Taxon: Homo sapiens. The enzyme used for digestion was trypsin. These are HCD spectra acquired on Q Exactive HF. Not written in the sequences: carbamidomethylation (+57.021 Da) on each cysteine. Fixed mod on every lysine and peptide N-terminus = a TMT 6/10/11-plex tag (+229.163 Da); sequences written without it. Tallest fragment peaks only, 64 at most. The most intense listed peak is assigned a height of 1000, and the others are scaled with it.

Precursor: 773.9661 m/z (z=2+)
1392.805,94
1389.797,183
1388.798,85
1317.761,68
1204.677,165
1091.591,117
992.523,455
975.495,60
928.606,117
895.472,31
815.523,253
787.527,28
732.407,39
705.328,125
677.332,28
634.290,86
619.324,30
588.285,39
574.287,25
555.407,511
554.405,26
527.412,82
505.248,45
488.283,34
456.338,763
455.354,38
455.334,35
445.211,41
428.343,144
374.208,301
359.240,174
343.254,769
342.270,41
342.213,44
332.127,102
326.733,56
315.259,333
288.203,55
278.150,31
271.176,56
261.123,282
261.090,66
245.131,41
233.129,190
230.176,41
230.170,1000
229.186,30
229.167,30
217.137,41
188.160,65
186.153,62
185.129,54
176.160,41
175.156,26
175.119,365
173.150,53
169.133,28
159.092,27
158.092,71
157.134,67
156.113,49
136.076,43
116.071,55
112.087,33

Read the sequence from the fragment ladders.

Precursor m/z = 773.9661, charge = 2+, neutral mass = 1545.918 Da.

y-ion series, C-terminus onward, starting at 19.018 (water plus a proton):
y1 175.119: +156.101 = R
y2 288.203: +113.084 = L/I
y3 359.240: +71.037 = A
y4 488.283: +129.043 = E
y5 619.324: +131.041 = M
y6 732.407: +113.083 = L/I
y7 895.472: +163.065 = Y
y8 992.523: +97.051 = P
y9 1091.591: +99.068 = V
y10 1204.677: +113.086 = L/I
Mass difference, last y ion to MH+: 342.25 = L/I with the terminal +229.16

The b ions, taken from the N-terminus, build up from a proton (1.007):
b1 343.254: +342.247 = L/I with the terminal +229.16
b2 456.338: +113.084 = L/I
b3 555.407: +99.069 = V
b5 815.523: +260.116 = a gap that fits L/I + M(+15.99), or P + Y (order open)
b6 928.606: +113.083 = L/I

The matched peptide reads LLVPYLMEAIR and has a calculated mass of 1545.916 Da. The steps do not tell L from I, so the letters chosen there are not shown by the ladders.

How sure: very strong, 99%
Peak labels: 175.119 [y1 +R], 288.203 [y2 +I], 359.240 [y3 +A], 488.283 [y4 +E], 619.324 [y5 +M], 732.407 [y6 +L], 895.472 [y7 +Y], 992.523 [y8 +P], 1091.591 [y9 +V], 1204.677 [y10 +L], 343.254 [b1 +L], 456.338 [b2 +L], 555.407 [b3 +V], 815.523 [b5 +PY], 928.606 [b6 +L], 158.092 [y1-NH3], 271.176 [y2-NH3], 342.213 [y3-NH3], 975.495 [y8-NH3], 315.259 [a1], 428.343 [a2], 527.412 [a3], 787.527 [a5], 157.134 [int AI-CO], 185.129 [int AI], 217.137 [int LM-CO], 233.129 [int PY-CO], 245.131 [int LM], 261.090 [int ME], 261.123 [int PY], 332.127 [int MEA], 374.208 [int PYL], 445.211 [int LMEA], 505.248 [int PYLM], 634.290 [int PYLME], 705.328 [int PYLMEA], 112.087 [immonium R-NH3], 136.076 [immonium Y], 230.170 [tag ion]